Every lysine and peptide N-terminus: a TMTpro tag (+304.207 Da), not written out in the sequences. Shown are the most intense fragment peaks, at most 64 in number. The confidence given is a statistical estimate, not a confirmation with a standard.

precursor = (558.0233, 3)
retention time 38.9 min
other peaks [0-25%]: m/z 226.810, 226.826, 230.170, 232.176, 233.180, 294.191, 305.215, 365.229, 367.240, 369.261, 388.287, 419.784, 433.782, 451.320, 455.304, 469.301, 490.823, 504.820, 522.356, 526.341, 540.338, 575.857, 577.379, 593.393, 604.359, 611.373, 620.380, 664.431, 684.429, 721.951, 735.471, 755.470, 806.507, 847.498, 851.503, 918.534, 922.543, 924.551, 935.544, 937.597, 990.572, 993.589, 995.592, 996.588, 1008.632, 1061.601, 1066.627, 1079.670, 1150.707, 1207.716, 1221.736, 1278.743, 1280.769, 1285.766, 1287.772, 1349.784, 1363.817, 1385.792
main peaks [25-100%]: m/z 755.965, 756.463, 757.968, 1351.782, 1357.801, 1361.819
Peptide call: KEAAAAAK (99%)
PTMs: only the fixed ones
Monoisotopic mass: 1671.0501 Da
Precursor error: -1.2 ppm
Matched intensity: 30%
From protein: Uncharacterized protein (Bd3296, Q6MI73)
Location: 71-78
Residues the ladder does not order: none
Fragment annotation: 305.215 -> cleaved tag, 369.261 -> b1++, 433.782 -> b2++, 451.320 -> y1+, 469.301 -> b3++, 504.820 -> b4++, 522.356 -> y2+, 540.338 -> b5++, 575.857 -> b6++, 593.393 -> y3+, 611.373 -> b7++, 664.431 -> y4+, 735.471 -> y5+, 806.507 -> y6+, 935.544 -> y7+, 937.597 -> b3+, 1008.632 -> b4+, 1079.670 -> b5+, 1150.707 -> b6+, 1221.736 -> b7+

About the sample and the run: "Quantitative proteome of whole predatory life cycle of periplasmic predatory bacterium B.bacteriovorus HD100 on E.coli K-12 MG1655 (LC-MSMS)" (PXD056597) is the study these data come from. The biological source of the sample is Bdellovibrio bacteriovorus HD100. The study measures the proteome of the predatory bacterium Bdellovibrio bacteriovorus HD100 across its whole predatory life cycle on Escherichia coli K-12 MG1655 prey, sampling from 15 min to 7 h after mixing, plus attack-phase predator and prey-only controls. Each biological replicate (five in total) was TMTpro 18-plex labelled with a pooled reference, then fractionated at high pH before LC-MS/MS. Recorded for this sample: strain: HD100 and K-12 MG1655; material: cell pellet; genotype: wild type; medium: Ca/HEPES buffer. Proteolysis was carried out with trypsin. Measurements were performed with Orbitrap Fusion Lumos as the instrument.